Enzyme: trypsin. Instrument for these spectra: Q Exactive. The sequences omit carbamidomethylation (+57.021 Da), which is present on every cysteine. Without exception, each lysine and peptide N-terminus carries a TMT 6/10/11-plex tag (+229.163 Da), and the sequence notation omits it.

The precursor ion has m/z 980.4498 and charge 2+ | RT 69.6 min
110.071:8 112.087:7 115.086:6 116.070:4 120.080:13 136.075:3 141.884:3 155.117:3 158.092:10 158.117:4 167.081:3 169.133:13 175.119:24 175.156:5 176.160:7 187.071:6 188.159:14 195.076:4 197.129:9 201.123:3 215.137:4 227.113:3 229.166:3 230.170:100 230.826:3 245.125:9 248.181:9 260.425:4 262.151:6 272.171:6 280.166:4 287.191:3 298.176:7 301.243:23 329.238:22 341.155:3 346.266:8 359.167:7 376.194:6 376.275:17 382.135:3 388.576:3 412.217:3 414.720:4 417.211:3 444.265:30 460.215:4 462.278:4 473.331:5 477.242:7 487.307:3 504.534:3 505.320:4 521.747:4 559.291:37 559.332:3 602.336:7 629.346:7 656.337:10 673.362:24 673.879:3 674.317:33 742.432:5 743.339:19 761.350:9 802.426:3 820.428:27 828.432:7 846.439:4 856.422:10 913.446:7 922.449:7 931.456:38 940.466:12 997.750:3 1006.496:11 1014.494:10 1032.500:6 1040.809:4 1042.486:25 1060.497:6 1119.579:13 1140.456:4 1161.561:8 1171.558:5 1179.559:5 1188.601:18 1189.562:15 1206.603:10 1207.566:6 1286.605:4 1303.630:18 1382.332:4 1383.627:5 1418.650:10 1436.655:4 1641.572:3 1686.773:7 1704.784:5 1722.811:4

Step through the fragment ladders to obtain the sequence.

From precursor m/z 980.4498 and charge 2+, the neutral mass comes to 1958.885 Da.

y series from the C-terminal end, starting value H2O + H+ (19.018):
y1 175.119: +156.101 = R
y2 262.151: +87.032 = S
y3 376.194: +114.043 = N
y4 477.242: +101.048 = T
y6 673.362: +196.120 = a gap that fits P + V (order open)
y7 820.428: +147.066 = F
y ion 1006.496: +186.068 = a gap that fits W, or A + D, or E + G (order open)
y ion 1119.579: +113.083 = L/I
Last y ion to MH+: 840.31 = a gap, not read here

Series: b; read from: N-terminus; start: a proton (1.007):
b1 329.238: +328.231 = V with the terminal +229.16
b2 444.265: +115.027 = D
b3 559.291: +115.026 = D
b4 674.317: +115.026 = D
b ion 1140.456: +466.139 = a gap, not read here

Across the two ladders, b 674.317 to the complement of y 1119.579: 167.00 = S(+79.97)

So far the sequence reads VDDDS[Phospho]L[186.068]F[196.120]TNSR, with masses in place of the unread parts. Leu and Ile weigh the same, so both are written L.

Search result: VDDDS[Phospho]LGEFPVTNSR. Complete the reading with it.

186.068: GE, 186.064 by calculation
196.120: PV, 196.121 by calculation
The whole peptide comes to 1958.883 Da, against 1958.885 measured.

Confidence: near certain
Matched peaks:
m/z 230.170: whole tag
m/z 931.456: p-H3PO4²⁺
m/z 559.291: b3
m/z 674.317: b4
m/z 444.265: b2
m/z 820.428: y7
m/z 1042.486: b8-H3PO4
m/z 175.119: y1
m/z 673.362: y6
m/z 301.243: a1
m/z 329.238: b1
m/z 743.339: b5-H3PO4
m/z 1303.630: y12-H3PO4
m/z 1188.601: y11-H3PO4
m/z 1189.562: b9-H3PO4
m/z 1119.579: y10
m/z 169.133: internal-PV-CO
m/z 120.080: imm. F
m/z 1006.496: y9
m/z 158.092: y1-NH3
m/z 856.422: b6-H3PO4
m/z 1418.650: y13-H3PO4
m/z 656.337: y6-NH3
m/z 245.125: y2-NH3
m/z 197.129: internal-PV
m/z 112.087: imm. R-NH3
m/z 913.446: b7-H3PO4
m/z 477.242: y4
m/z 359.167: y3-NH3
m/z 298.176: internal-PVT
m/z 376.194: y3
m/z 262.151: y2
m/z 187.071: internal-GE
m/z 280.166: internal-PVT-H2O
m/z 1286.605: b10-H3PO4
m/z 1140.456: b8
m/z 460.215: y4-NH3
m/z 201.123: internal-VT
m/z 802.426: y7-H2O
m/z 412.217: internal-PVTN